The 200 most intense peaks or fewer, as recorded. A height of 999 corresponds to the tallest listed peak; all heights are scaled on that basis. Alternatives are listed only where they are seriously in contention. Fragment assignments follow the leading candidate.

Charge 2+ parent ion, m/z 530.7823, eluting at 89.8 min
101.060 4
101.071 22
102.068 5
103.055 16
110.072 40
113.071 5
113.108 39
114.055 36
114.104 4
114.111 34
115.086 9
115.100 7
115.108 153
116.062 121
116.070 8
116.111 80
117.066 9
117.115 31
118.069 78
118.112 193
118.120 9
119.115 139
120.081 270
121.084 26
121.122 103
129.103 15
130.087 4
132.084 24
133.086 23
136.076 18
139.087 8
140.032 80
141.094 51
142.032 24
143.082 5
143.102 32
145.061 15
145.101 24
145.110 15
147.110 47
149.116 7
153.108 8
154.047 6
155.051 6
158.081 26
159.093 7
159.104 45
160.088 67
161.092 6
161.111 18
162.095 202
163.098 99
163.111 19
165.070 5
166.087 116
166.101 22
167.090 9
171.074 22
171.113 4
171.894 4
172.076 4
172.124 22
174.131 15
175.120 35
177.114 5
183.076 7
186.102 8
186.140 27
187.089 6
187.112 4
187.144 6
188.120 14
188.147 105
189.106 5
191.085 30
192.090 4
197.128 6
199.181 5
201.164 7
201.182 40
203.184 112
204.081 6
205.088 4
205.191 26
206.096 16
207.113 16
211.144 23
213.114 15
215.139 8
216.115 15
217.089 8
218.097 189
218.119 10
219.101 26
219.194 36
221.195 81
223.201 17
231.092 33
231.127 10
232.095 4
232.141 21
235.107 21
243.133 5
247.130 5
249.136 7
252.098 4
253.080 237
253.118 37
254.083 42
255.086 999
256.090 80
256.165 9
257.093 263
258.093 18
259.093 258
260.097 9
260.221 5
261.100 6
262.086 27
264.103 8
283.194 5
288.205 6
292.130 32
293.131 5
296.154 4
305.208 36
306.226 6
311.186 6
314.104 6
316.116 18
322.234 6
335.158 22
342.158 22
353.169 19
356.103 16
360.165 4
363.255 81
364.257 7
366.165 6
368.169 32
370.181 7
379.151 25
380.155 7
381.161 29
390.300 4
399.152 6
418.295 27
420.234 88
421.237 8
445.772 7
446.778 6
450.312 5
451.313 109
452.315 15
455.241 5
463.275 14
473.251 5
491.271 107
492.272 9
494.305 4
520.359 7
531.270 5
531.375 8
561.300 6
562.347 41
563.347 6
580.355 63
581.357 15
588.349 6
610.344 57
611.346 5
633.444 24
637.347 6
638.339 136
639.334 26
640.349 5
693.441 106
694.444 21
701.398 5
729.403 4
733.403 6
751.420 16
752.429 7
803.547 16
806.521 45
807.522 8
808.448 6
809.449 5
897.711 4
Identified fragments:
166.087: y1
253.118: y2
420.234: b1
491.271: b2
638.339: b3
751.420: b4
808.448: b5
235.107: y2-H2O
292.130: y3-H2O
733.403: b4-H2O
463.275: a2
610.344: a3
305.208: whole tag
113.108: reporter
114.104: reporter
114.111: reporter
115.108: reporter
116.111: reporter
117.115: reporter
118.112: reporter
118.120: reporter
119.115: reporter
121.122: reporter
167.090: y1 13C
293.131: y3-H2O 13C
421.237: b1 13C
492.272: b2 13C
611.346: a3 13C
752.429: b4 13C
809.449: b5 13C
Proposed sequence: [iTRAQ8plex]-DAFLGSF
Confidence in the match: 0.70

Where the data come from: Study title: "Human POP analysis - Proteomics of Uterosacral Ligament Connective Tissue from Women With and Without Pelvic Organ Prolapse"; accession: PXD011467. The sample was taken from Homo sapiens. Conditions of this sample: material: uterosacral ligament connective tissue. Proteins were subjected to digestion with trypsin. The mass spectrometer used for acquisition was Q Exactive.